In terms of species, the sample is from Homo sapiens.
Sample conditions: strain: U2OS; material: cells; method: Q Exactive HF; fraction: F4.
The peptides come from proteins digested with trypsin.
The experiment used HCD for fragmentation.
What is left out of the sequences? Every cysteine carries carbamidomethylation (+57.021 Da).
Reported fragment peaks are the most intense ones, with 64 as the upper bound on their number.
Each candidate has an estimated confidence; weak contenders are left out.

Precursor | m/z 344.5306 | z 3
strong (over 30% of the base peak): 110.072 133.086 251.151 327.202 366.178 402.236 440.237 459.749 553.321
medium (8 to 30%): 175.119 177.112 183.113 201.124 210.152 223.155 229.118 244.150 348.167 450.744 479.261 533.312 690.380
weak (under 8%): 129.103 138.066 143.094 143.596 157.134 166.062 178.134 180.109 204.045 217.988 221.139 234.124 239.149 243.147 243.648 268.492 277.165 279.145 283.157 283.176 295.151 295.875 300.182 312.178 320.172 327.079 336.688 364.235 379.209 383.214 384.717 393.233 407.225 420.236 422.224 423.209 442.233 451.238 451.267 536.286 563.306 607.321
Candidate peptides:
* LDLHLGAHR | very strong, 99%
Molecular formula: C45H74N16O12 | Explained intensity: 65% | Source protein: Zinc finger protein 672 (ZNF672, Q499Z4) | Species: Homo sapiens | Residues whose order the peaks leave open: none
What each peak is:
- y_1+, 175.119
- y_2+, 312.178
- y_3+, 383.214
- y_4+, 440.237
- y_5+, 553.321
- y_5++, 277.165
- y_6+, 690.380
- y_7++, 402.236
- y_7+++, 268.492
- y_8++, 459.749
- b_2+, 229.118
- b_4+, 479.261
- y_2-NH3+, 295.151
- y_4-H2O+, 422.224
- y_4-NH3+, 423.209
- y_8-H2O++, 450.744
- y_8-NH3++, 451.238
- a_2+, 201.124
- a_4+, 451.267
- internal LH-CO, 223.155
- internal LH, 251.151
- internal LHL, 364.235
- internal DLH, 366.178
- internal HLGA, 379.209
- Imm-H, 110.072